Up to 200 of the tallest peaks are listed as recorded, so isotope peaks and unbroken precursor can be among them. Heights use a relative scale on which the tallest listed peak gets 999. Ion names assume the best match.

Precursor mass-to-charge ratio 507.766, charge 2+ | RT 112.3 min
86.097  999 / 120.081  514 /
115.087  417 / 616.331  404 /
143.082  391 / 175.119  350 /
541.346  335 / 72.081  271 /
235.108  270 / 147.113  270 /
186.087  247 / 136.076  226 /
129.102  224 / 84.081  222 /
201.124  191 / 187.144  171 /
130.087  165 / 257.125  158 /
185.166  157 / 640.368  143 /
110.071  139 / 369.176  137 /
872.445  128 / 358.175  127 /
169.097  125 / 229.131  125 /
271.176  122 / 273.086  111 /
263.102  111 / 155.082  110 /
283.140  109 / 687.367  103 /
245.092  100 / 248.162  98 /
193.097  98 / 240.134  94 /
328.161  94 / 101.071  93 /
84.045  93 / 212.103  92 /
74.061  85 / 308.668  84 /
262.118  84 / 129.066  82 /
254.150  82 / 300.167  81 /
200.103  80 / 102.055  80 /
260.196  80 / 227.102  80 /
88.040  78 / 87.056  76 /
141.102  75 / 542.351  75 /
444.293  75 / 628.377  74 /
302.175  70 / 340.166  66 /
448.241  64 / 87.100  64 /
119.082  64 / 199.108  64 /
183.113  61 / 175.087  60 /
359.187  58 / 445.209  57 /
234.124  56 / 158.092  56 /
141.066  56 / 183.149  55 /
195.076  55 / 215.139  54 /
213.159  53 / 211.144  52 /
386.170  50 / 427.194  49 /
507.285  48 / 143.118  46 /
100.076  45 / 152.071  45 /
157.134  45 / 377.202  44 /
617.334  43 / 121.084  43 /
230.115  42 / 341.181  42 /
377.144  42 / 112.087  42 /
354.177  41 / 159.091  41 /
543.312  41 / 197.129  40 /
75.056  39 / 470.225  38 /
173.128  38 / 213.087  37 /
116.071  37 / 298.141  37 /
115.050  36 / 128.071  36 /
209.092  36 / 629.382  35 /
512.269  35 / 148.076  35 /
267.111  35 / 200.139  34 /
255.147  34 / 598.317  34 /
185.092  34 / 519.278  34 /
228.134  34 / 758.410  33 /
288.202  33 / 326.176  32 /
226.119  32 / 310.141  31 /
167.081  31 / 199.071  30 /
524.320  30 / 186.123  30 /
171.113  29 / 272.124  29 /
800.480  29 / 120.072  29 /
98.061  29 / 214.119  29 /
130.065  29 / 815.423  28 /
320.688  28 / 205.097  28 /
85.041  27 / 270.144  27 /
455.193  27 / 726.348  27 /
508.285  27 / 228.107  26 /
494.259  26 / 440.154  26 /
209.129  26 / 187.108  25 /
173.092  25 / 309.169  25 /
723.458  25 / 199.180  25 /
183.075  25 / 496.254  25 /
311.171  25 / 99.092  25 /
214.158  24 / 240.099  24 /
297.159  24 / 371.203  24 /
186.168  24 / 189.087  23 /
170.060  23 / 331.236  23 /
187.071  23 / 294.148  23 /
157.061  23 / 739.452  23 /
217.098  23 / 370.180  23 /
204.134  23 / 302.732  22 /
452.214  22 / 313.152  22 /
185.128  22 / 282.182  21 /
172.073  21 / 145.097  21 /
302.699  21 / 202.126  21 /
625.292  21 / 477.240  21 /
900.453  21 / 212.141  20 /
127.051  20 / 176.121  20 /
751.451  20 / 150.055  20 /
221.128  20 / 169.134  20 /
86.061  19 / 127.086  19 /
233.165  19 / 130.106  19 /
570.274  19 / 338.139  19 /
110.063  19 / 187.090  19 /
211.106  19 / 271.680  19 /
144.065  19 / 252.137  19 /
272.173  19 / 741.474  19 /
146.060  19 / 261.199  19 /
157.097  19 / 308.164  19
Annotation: y1 +K at 147.113; y2 +T at 248.162; y3 +E at 377.202; y4 +A at 448.241; y5 +A at 519.278; y6 +P at 616.331; y6 2+ at 308.668; y7 +A at 687.367; y8 +A at 758.410; y9 +G at 815.423; y10 +G at 872.445; b2 +AA at 143.082; b3 +G at 200.103; b4 +G at 257.125; b5 +A at 328.161; b7 +AP at 496.254; y1-H2O at 129.102; y1-NH3 at 130.087; y6-H2O at 598.317; a2 at 115.087; a4 at 229.131; a5 at 300.167; AGG internal at 186.087; AAP internal at 240.134; AAE internal at 272.124; GAAP internal at 297.159; AAPA internal at 311.171; PAAE internal at 369.176; PAAET internal at 470.225; immonium T at 74.061; immonium E-H2O at 84.045; immonium K-NH3 at 84.081; immonium E at 102.055; y1-H2O 13C at 130.106; y6 2+ 13C at 309.169; PAAE internal 13C at 370.180; y6 13C at 617.334
Peptide call: AAGGAAPAAETK 0.99
Mods: none | Molecular formula: C42H71N13O16 | Calculated monoisotopic mass: 1013.5142 Da | Matched intensity: 30% | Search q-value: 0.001 | Protein: Large ribosomal subunit protein P1 (rplp-1, P91913) | Organism: Caenorhabditis elegans | Observed mass: 1013.517 Da | Stretches of unproven order: none

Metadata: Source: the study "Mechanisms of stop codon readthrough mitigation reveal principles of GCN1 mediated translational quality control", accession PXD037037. The study covers Caenorhabditis elegans and Homo sapiens. Proteins were subjected to digestion with trypsin. Instrument: Q Exactive HF, HCD.